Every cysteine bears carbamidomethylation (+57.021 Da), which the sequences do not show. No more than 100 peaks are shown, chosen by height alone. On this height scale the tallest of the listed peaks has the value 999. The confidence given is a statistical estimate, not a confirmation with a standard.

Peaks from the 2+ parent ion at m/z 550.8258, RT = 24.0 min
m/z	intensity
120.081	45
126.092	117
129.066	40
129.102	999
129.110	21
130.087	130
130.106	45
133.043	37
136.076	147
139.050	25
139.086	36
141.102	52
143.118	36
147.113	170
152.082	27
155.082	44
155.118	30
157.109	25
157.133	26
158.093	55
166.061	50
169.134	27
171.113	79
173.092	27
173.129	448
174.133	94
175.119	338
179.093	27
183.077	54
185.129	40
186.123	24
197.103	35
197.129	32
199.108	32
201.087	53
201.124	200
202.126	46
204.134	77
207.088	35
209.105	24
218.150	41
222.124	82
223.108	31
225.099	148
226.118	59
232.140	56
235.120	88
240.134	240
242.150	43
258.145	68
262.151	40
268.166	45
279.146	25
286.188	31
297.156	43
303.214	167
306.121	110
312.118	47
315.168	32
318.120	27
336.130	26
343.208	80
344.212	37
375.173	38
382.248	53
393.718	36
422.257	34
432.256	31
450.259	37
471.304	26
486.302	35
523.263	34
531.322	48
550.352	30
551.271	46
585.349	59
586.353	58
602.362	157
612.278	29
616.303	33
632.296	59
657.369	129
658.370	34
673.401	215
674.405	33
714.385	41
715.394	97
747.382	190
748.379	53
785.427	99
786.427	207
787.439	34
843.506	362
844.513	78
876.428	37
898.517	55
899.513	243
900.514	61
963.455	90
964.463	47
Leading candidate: EKGLAAVEKR [99%]
Modified residues: none | Formula: C47H85N15O15 | Theoretical neutral mass: 1099.6350 Da | Error: +1.9 ppm | Share of listed intensity explained: 24% | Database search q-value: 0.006 | Protein: Elongation factor Ts (tsf, P61339) | Protein positions: 42-51
Ions assigned: y_1-H2O 157.109 | y_1-NH3 158.093 | y_1 175.119 | b_2-H2O 240.134 | internal GLA 242.150 | b_2 258.145 | y_2-NH3 286.188 | b_3-H2O 297.156 | y_2 303.214 | b_3 315.168 | y_8^2 422.257 | y_3 432.256 | y_9^2 486.302 | y_4 531.322 | y_5 602.362 | y_6 673.401 | y_6 M+1 674.405 | y_8 843.506 | y_8 M+1 844.513

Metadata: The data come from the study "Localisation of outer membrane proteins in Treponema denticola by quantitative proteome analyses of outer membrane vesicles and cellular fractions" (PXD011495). This sample is of Treponema denticola ATCC 35405 origin. Sample details: strain: ATCC 35405. Protein cleavage by trypsin. The peptide ions were fragmented by HCD; the mass spectrometer was Q Exactive.